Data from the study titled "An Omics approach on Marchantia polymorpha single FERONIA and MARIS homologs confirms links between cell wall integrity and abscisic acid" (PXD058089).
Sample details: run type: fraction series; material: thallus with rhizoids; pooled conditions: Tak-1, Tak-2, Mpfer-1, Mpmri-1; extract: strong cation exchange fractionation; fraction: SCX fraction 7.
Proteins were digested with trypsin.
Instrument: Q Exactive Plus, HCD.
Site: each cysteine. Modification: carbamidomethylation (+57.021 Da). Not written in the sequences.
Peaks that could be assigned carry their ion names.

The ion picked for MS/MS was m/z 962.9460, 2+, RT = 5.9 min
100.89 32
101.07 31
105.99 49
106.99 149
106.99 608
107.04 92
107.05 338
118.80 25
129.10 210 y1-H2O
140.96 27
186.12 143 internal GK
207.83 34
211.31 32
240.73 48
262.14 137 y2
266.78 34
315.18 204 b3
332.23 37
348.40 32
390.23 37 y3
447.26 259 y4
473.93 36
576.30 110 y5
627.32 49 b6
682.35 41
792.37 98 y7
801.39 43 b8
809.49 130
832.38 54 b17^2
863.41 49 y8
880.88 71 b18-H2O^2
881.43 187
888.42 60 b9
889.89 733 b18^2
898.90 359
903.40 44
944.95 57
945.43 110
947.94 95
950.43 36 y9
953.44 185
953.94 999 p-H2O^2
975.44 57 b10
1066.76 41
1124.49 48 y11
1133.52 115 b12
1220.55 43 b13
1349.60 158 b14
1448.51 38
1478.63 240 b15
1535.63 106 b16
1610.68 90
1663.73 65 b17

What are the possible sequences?
1. ASRPSQSSSSSASEEGKDK [near certain, 99%]

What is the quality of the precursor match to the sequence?
+0.2 ppm, based on a calculated m/z of 962.9458.

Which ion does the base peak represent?
m/z 953.94: p-H2O^2, the whole peptide after loss of water.

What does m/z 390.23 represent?
m/z 390.23 is y3: the last 3 residues (KDK), charge 1+.

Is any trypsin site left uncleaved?
1: after K17.